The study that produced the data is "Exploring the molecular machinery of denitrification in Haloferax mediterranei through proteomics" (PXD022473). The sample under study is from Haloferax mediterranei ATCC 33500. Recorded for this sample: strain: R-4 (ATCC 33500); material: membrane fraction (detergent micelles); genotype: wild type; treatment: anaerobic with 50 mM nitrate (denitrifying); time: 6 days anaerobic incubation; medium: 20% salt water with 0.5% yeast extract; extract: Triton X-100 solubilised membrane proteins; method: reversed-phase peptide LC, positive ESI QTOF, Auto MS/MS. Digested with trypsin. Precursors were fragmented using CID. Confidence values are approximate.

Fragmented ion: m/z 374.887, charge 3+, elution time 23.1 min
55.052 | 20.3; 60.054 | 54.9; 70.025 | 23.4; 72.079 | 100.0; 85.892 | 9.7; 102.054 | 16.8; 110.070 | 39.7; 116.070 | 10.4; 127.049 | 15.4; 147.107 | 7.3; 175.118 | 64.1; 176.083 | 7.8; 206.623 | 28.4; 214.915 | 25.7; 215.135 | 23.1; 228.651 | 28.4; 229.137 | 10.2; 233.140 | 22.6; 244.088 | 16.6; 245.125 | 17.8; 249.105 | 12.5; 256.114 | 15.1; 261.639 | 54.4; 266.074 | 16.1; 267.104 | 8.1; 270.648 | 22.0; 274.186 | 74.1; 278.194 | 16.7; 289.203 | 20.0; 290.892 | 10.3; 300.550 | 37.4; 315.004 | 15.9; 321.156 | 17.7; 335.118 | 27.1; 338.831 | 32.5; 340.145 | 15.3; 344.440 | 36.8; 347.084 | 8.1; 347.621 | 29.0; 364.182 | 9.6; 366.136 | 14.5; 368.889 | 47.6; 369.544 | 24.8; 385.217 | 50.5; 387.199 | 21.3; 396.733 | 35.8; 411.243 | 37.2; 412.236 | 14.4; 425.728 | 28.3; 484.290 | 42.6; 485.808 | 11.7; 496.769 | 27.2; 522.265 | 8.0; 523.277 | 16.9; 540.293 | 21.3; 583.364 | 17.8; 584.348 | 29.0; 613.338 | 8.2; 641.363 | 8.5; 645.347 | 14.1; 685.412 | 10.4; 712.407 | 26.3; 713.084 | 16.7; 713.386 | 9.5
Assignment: IRDVVEHVR
P(correct): 99%
Lower-ranked matches: none found
Formula: C48H83N17O14
Share of listed intensity explained: 38%
Source protein: Diphosphomevalonate decarboxylase (dmd, I3R4N4)
Taxon: Haloferax mediterranei
Neutral mass: 1121.639 Da
Fragment assignments: Imm-V 72.079; Imm-E 102.054; Imm-H 110.070; y1 175.118; y4-H2O++ 261.639; y4++ 270.648; y2 274.186; b3 385.217; y3 411.243; b4 484.290; y8-NH3++ 496.769; y4 540.293; b5 583.364; b6 712.407